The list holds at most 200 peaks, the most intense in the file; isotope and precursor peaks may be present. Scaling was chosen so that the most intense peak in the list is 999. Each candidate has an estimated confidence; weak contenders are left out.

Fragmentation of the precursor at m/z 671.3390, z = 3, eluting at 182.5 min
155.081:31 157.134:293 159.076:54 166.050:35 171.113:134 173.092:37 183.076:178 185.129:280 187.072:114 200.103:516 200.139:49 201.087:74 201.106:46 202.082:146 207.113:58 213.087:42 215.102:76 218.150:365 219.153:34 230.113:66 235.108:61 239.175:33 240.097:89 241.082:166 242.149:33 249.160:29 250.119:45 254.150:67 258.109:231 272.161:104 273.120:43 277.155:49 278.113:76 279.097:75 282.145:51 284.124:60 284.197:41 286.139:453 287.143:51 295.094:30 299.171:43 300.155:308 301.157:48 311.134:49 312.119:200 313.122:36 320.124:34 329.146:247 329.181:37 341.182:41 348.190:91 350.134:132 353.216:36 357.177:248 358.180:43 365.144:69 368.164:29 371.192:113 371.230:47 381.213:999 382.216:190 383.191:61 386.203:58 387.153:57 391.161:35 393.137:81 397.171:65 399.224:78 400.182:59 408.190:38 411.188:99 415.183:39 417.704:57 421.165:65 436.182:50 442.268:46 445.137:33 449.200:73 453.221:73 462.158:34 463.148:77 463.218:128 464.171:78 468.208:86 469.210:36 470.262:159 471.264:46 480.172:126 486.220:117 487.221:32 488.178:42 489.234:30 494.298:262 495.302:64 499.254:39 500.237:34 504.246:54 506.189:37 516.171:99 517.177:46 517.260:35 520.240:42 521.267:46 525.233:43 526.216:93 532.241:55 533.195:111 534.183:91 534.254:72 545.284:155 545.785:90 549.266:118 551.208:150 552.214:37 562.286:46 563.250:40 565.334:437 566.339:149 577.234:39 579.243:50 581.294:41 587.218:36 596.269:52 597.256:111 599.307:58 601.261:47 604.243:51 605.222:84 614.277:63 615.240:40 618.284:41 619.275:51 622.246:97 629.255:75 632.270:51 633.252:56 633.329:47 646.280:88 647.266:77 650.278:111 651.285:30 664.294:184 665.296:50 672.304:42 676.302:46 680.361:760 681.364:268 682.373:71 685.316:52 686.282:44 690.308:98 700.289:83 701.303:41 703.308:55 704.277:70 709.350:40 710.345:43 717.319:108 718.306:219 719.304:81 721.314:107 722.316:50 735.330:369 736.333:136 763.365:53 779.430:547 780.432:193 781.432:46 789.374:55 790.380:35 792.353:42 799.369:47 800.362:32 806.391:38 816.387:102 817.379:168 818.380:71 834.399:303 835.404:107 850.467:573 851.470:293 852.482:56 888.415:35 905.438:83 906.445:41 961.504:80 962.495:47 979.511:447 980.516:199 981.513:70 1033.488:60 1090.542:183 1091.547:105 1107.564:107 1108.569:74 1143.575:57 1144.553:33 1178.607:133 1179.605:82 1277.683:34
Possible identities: {"LASNYDAVAQEAVDAIYAK": 0.99}
Mods: none
Chemical formula: C89H138N22O31
Calculated mass: 2010.9898 Da
Share of listed intensity explained: 71%
Backbone bonds with an ion: 16 of 18
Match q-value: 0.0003
Precursor neutral mass: 2010.995 Da
Fragment annotation: 157.134 = a2; 159.076 = internal-AS; 171.113 = internal-AV; 173.092 = internal-EA-CO; 183.076 = internal-EA-H2O; 185.129 = b2; 187.072 = internal-DA; 200.103 = internal-AQ; 200.139 = y2-H2O; 201.087 = internal-EA; 201.106 = internal-AQ iso1; 202.082 = internal-SN; 207.113 = internal-YA-CO; 215.102 = internal-VD; 218.150 = y2; 219.153 = y2 iso1; 230.113 = internal-QE-CO; 235.108 = internal-YA; 240.097 = internal-QE-H2O; 242.149 = internal-AVA; 249.160 = internal-IY-CO; 250.119 = internal-NY-CO; 254.150 = b3-H2O; 258.109 = internal-QE; 272.161 = b3; 273.120 = internal-ASN; 277.155 = internal-IY; 278.113 = internal-NY; 279.097 = internal-YD; 282.145 = internal-EAV-H2O; 286.139 = internal-DAV; 287.143 = internal-DAV iso1; 299.171 = internal-VAQ; 300.155 = internal-EAV; 301.157 = internal-EAV iso1; 311.134 = internal-AQE-H2O; 329.146 = internal-AQE; 348.190 = internal-AIY; 350.134 = internal-YDA; 357.177 = internal-DAVA; 358.180 = internal-DAVA iso1; 365.144 = internal-SNY; 381.213 = y3; 382.216 = y3 iso1; 386.203 = b4; 399.224 = internal-VDAI; 400.182 = internal-AQEA; 415.183 = internal-EAVD; 436.182 = internal-ASNY; 449.200 = internal-YDAV; 463.218 = internal-DAIY; 480.172 = internal-SNYD; 494.298 = y4; 495.302 = y4 iso1; 532.241 = b5-NH3; 545.284 = y10-H2O(2+); 545.785 = y10-H2O(2+) iso1; 549.266 = b5; 565.334 = y5; 566.339 = y5 iso1; 581.294 = y11-NH3(2+); 646.280 = b6-H2O; 647.266 = b6-NH3; 664.294 = b6; 665.296 = b6 iso1; 680.361 = y6; 681.364 = y6 iso1; 682.373 = y6 iso2; 717.319 = b7-H2O; 718.306 = b7-NH3; 719.304 = b7-NH3 iso1; 735.330 = b7; 736.333 = b7 iso1; 779.430 = y7; 780.432 = y7 iso1; 781.432 = y7 iso2; 816.387 = b8-H2O; 817.379 = b8-NH3; 818.380 = b8-NH3 iso1; 834.399 = b8; 835.404 = b8 iso1; 850.467 = y8; 851.470 = y8 iso1; 888.415 = b9-NH3; 905.438 = b9; 906.445 = b9 iso1; 961.504 = y9-H2O; 979.511 = y9; 980.516 = y9 iso1; 981.513 = y9 iso2; 1033.488 = b10; 1090.542 = y10-NH3; 1091.547 = y10-NH3 iso1; 1107.564 = y10; 1108.569 = y10 iso1; 1178.607 = y11; 1179.605 = y11 iso1; 1277.683 = y12

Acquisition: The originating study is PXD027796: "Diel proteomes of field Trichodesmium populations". Experimental condition: organism: Trichodesmium; material: colonies of mixed morphology; setting: open ocean surface, subtropical Atlantic; extract: SDS protein extract, tryptic digest. Protease: trypsin. Source instrument: Q Exactive HF.